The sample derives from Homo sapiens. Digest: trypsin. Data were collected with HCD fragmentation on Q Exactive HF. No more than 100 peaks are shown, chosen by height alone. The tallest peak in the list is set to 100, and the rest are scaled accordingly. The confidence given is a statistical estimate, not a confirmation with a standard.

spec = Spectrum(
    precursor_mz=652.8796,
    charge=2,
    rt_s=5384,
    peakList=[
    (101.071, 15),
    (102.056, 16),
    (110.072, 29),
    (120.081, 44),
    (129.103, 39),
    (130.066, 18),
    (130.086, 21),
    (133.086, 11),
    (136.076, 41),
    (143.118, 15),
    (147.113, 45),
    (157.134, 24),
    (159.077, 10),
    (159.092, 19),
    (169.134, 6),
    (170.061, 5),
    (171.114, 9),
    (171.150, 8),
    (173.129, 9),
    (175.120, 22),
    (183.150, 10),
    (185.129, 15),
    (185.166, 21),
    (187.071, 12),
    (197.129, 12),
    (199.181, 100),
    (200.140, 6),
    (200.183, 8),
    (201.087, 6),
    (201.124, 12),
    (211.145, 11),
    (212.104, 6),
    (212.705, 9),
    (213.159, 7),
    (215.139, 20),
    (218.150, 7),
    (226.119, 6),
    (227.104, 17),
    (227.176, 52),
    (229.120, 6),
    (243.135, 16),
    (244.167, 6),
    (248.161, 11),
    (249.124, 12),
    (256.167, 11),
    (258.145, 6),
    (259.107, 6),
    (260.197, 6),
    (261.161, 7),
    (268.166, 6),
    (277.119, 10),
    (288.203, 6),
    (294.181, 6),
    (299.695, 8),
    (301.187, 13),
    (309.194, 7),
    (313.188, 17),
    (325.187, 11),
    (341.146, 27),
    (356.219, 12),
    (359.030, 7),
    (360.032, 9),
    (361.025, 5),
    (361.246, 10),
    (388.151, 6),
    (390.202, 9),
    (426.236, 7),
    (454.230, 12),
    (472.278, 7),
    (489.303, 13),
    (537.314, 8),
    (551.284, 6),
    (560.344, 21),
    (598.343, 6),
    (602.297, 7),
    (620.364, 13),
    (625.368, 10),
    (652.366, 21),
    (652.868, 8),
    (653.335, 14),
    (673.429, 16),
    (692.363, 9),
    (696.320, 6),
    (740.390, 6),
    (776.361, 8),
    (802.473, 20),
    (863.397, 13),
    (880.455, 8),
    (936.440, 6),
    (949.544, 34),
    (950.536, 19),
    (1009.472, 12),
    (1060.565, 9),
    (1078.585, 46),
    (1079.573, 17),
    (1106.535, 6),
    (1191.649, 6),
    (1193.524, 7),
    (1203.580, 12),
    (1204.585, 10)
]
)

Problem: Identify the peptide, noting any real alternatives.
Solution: LLEFELAQLTK - confident, 99%

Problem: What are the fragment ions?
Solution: 199.181 a2, 227.176 b2, 1078.585 y9, 147.113 y1, 120.081 immonium F, 129.103 y1-H2O, 949.544 y8, 130.086 y1-NH3, 560.344 y5, 802.473 y7, 313.188 int LAQ, 673.429 y6, 102.056 immonium E, 101.071 immonium Q, 489.303 y4, 356.219 b3, 248.161 y2, 361.246 y3, 1060.565 y9-H2O, 390.202 int LEF, 200.183 a2 isotope, 472.278 y4-NH3, 1191.649 y10

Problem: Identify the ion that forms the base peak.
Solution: That peak, m/z 199.181, is a2: the first 2 residues (LL), charge 1+, minus CO.

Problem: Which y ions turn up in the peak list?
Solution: y1, y2, y3, y4, y5, y6, y7, y8, y9 and y10.